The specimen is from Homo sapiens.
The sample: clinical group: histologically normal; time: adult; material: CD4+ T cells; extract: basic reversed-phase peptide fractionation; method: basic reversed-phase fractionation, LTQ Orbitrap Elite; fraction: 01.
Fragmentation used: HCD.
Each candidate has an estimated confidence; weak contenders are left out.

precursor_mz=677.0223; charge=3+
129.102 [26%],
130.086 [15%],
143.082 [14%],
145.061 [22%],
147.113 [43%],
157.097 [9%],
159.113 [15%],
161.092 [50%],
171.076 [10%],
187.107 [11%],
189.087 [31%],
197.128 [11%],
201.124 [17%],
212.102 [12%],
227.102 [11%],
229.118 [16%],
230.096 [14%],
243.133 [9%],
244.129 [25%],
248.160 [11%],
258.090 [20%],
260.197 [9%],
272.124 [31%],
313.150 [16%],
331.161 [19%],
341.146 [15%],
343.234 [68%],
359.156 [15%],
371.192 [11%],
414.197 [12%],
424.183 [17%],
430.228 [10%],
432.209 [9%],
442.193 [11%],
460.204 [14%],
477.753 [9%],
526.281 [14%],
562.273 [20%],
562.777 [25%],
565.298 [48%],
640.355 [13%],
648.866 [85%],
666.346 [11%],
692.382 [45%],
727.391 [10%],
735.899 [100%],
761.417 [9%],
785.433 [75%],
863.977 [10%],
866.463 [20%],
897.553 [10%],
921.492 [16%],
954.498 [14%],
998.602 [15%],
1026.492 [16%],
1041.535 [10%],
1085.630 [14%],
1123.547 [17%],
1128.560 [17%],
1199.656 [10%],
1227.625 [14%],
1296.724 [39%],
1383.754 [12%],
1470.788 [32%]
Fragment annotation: {"y1": 147.11, "y3": 343.23, "y8": 897.55, "y9": 998.60, "y10": 1085.63, "y12": 1296.72, "y12²⁺": 648.87, "y13": 1383.75, "y13²⁺": 692.38, "y14": 1470.79, "y14²⁺": 735.90, "y15²⁺": 785.43, "b2": 189.09, "b5": 460.20, "y1-H2O": 129.10, "y1-NH3": 130.09, "y12-NH3²⁺": 640.36, "y14-NH3²⁺": 727.39, "b2-H2O": 171.08, "b5-H2O": 442.19, "a2": 161.09, "a5": 432.21, "int. GV": 157.10, "int. VS-CO": 159.11, "int. VS": 187.11, "int. PV": 197.13, "int. PN": 212.10, "int. N(deam)GV": 272.12, "int. SN(deam)GV": 359.16, "int. N(deam)GVV": 371.19}
Best candidate: TSN(deam)GVVSSPNSTSRPTLPVK
Chance of being right: 0.99
Calculated monoisotopic mass: 2028.0487 Da
Precursor error: -1.8 ppm
Matched intensity: 61%
Stretches of unproven order: T1-S2, N3-V5, P9-N10, S13-L17, P18-V19